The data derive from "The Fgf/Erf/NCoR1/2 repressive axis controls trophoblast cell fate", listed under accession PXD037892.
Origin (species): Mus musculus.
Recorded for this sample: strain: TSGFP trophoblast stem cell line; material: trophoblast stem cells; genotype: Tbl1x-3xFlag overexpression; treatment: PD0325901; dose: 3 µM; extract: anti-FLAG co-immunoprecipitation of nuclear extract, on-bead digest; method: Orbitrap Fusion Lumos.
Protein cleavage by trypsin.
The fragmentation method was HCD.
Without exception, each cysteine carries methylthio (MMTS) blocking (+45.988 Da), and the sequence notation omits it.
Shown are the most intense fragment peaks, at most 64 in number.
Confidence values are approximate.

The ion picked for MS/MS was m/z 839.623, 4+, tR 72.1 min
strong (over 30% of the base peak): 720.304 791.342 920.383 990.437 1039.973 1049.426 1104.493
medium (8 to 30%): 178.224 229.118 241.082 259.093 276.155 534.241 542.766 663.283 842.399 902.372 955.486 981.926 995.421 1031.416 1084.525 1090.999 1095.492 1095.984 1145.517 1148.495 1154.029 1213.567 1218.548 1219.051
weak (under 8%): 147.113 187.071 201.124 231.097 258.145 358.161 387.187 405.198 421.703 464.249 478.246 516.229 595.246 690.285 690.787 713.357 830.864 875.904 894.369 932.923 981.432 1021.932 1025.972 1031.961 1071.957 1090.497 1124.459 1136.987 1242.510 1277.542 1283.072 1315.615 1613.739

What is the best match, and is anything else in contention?
1. VAQREEELEETGNQHNDVEVEEAGEEEEK, 99%

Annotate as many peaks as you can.
1104.493 [b19²⁺] | 720.304 [y6] | 990.437 [b17²⁺] | 791.342 [y7] | 1049.426 [y9] | 920.383 [y8] | 1039.973 [b18²⁺] | 842.399 [b7] | 1219.051 [b21²⁺ M+1] | 1095.984 [b19-NH3²⁺] | 1154.029 [b20²⁺] | 955.486 [b8] | 1084.525 [b9] | 259.093 [int(EE)] | 1148.495 [y10] | 1218.548 [b21²⁺] | 534.241 [y4] | 229.118 [int(VE)] | 241.082 [int(EE-H2O)] | 1095.492 [b19-H2O²⁺] | 663.283 [y5] | 981.926 [b17-NH3²⁺] | 1213.567 [b10] | 276.155 [y2] | 902.372 [y8-H2O] | 1031.416 [y9-H2O] | 1145.517 [b20-NH3²⁺] | 542.766 [b9²⁺] | 258.145 [y2-H2O] | 387.187 [y3-H2O] | 713.357 [b6] | 875.904 [b15²⁺] | 405.198 [y3] | 1613.739 [b14] | 201.124 [int(VE-CO)] | 1283.072 [b22²⁺] | 421.703 [b7²⁺] | 147.113 [y1] | 981.432 [b17-H2O²⁺] | 1277.542 [y11] | 932.923 [b16²⁺] | 187.071 [int(GE)] | 231.097 [int(ET)] | 516.229 [y4-H2O] | 1071.957 [y19²⁺] | 358.161 [int(EVE)] | 478.246 [b8²⁺]

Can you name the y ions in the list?
y1, y2, y3, y4, y5, y6, y7, y8, y9, y10, y11 and y19.

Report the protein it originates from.
Pinin (Pnn, O35691), residues 311 to 339.

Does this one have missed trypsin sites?
1; cleavage was missed after R4.